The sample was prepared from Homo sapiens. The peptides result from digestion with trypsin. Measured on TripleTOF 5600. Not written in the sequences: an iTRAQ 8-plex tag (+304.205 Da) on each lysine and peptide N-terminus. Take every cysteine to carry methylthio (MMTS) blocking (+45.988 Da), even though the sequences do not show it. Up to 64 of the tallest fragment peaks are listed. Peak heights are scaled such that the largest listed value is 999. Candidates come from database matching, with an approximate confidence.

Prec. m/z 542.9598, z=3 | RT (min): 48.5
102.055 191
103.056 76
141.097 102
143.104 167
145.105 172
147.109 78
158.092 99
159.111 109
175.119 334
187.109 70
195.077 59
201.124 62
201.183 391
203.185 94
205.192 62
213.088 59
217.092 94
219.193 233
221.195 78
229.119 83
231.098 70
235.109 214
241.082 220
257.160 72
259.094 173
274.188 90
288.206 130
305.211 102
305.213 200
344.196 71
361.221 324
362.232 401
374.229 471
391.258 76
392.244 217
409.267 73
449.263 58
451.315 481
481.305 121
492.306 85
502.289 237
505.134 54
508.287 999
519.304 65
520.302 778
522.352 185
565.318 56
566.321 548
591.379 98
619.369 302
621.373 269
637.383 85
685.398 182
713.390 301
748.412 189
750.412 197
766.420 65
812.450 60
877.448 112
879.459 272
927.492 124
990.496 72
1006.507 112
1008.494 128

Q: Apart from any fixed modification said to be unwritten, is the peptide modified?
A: No modification to report.

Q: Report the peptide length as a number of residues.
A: It contains 11 residues.

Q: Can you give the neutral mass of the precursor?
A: By the relation M = (m/z − 1.00728) × 3, M is 1625.858 Da.

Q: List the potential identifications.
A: SQVEEELFSVR - 99%

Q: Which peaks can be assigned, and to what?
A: imm(E) (102.06), y1-NH3 (158.09), int(SV-CO) (159.11), y1 (175.12), int(SV) (187.11), int(VE-CO) (201.12), int(VE) (229.12), int(EE-CO) (231.10), int(FS) (235.11), int(EE-H2O) (241.08), y2-NH3 (257.16), int(EE) (259.09), y2 (274.19), tag ion (305.21), y3-NH3 (344.20), y3 (361.22), b1 (392.24), a2 (492.31), b2-H2O (502.29), y4 (508.29), b2 (520.30), a3 (591.38), b3 (619.37), y5 (621.37), b4 (748.41), y6 (750.41), b5 (877.45), y7 (879.46), y8-H2O (990.50), b6 (1006.51), y8 (1008.49)

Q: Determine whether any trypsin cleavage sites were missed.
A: Zero missed sites.

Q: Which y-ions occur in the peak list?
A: y1, y2, y3, y4, y5, y6, y7 and y8.